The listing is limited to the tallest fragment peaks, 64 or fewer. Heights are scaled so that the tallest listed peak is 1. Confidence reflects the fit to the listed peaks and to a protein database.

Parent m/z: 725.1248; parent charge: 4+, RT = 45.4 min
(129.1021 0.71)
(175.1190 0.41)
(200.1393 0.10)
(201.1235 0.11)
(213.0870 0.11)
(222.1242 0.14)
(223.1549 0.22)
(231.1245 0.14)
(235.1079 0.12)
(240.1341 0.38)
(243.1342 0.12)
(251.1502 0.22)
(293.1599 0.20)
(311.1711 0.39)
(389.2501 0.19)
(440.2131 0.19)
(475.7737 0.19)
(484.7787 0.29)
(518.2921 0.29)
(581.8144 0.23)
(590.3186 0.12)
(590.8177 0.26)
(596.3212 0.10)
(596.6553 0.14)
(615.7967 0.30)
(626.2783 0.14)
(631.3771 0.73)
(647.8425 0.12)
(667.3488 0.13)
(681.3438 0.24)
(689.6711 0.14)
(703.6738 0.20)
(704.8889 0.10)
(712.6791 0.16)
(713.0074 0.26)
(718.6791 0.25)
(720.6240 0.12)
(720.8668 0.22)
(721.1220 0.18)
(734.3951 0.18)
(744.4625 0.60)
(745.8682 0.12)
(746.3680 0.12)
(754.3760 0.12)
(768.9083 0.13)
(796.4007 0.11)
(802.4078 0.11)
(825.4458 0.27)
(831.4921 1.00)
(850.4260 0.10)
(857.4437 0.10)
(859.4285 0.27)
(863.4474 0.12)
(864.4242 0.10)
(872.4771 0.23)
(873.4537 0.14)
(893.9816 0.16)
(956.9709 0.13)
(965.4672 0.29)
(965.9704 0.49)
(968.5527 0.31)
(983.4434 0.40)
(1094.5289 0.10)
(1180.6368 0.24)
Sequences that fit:
  [Acetyl]-STMGYMAAKKHLEINPDHSIIETLR - very high
Modified residues: acetylation on the N-terminus
Formula: C126H205N35O39S2
Explained intensity: 69%
Source protein: Heat shock protein HSP 90-alpha (HSP90AA1, P07900)
Position in protein: 623-647
Protein's organism: Homo sapiens
Precursor neutral mass: 2896.470 Da
Ion assignments:
m/z 175.1190: y1
m/z 200.1393: int(AK)
m/z 201.1235: int(SI)
m/z 213.0870: b2-H2O
m/z 223.1549: int(HL-CO)
m/z 243.1342: int(LE)
m/z 251.1502: int(HL)
m/z 389.2501: y3
m/z 440.2131: int(INPD)
m/z 475.7737: y8-H2O 2+
m/z 484.7787: y8 2+
m/z 518.2921: y4
m/z 581.8144: y10-H2O 2+
m/z 590.8177: y10 2+
m/z 596.3212: y15 3+
m/z 596.6553: y15 3+ isotope
m/z 615.7967: b11-H2O 2+
m/z 631.3771: y5
m/z 647.8425: y11 2+
m/z 681.3438: b12 2+
m/z 689.6711: b18 3+
m/z 718.6791: b19 3+
m/z 720.6240: precursor-H2O 4+
m/z 720.8668: precursor-NH3 4+
m/z 721.1220: precursor-NH3 4+ isotope
m/z 744.4625: y6
m/z 745.8682: b13 2+
m/z 746.3680: b13 2+ isotope
m/z 768.9083: y13 2+
m/z 802.4078: b14 2+
m/z 825.4458: y14 2+
m/z 831.4921: y7
m/z 850.4260: b15-H2O 2+
m/z 859.4285: b15 2+
m/z 893.9816: y15 2+
m/z 965.4672: b17 2+
m/z 965.9704: b17 2+ isotope
m/z 968.5527: y8
m/z 983.4434: b9
m/z 1180.6368: y10

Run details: The origin of the sample is Homo sapiens. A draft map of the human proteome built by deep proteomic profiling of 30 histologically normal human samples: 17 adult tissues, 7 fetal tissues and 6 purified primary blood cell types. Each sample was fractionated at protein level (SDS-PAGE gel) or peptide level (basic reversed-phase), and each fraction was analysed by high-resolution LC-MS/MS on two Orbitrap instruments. Experimental condition: clinical group: histologically normal; time: fetal; material: ovary; extract: basic reversed-phase peptide fractionation; method: basic reversed-phase fractionation, LTQ Orbitrap Elite; fraction: 06. The peptide ions were fragmented by HCD.